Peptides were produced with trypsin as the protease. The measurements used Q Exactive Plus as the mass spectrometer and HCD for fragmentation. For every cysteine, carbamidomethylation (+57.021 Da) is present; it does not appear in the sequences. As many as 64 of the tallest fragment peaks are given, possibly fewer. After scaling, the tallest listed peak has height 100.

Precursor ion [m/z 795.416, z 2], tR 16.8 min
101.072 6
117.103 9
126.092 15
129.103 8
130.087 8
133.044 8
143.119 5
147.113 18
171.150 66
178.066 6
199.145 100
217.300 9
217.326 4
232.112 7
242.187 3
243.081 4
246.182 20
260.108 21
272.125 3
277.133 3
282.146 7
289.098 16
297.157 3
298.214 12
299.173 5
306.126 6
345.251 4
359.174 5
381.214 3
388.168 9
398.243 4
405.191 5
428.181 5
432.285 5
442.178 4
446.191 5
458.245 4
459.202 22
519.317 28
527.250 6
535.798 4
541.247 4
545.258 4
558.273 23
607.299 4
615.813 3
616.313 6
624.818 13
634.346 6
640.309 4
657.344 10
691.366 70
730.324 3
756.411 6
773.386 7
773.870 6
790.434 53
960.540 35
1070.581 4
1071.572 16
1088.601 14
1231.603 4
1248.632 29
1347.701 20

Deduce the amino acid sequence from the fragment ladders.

The 2+ precursor at m/z 795.416 corresponds to a neutral mass of 1588.817 Da.

y series, C-terminal end first, starting from the mass of water plus a proton (19.018):
y1 147.113: +128.095 = K
y2 246.182: +99.069 = V
y3 345.251: +99.069 = V
y4 432.285: +87.034 = S
y5 519.317: +87.032 = S
y6 634.346: +115.029 = D
y7 691.366: +57.020 = G
y8 790.434: +99.068 = V
What is left from the last y ion to MH+: 799.39 = a stretch of undetermined residues

b series read N-terminus first; origin at a proton (1.007):
b2 199.145: +198.138 = maybe V + V
b3 298.214: +99.069 = V
b4 458.245: +160.031 = C(+57.02)

The complement of y 790.434 lies 342.15 from b 458.245: a stretch of undetermined residues

These steps get as far as <gap 198.138>VC<gap 342.15>VGDSSVVK, leaving the gaps open.

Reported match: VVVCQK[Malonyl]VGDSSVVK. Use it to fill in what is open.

198.138: VV, 198.137 by calculation
342.15: QK[Malonyl], 342.154 by calculation
Whole peptide: calculated 1588.813 Da, measured 1588.817.

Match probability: 0.99
Ions assigned:
- 101.072: Imm-Q
- 129.103: y1-H2O
- 130.087: y1-NH3
- 133.044: Imm-C(cam)
- 147.113: y1
- 171.150: a2
- 199.145: b2
- 232.112: int. VC-CO
- 246.182: y2
- 260.108: int. VC
- 272.125: int. VGD
- 289.098: int. CQ
- 298.214: b3
- 345.251: y3
- 359.174: int. VVC
- 388.168: int. VCQ
- 432.285: y4
- 458.245: b4
- 519.317: y5
- 634.346: y6
- 691.366: y7
- 790.434: y8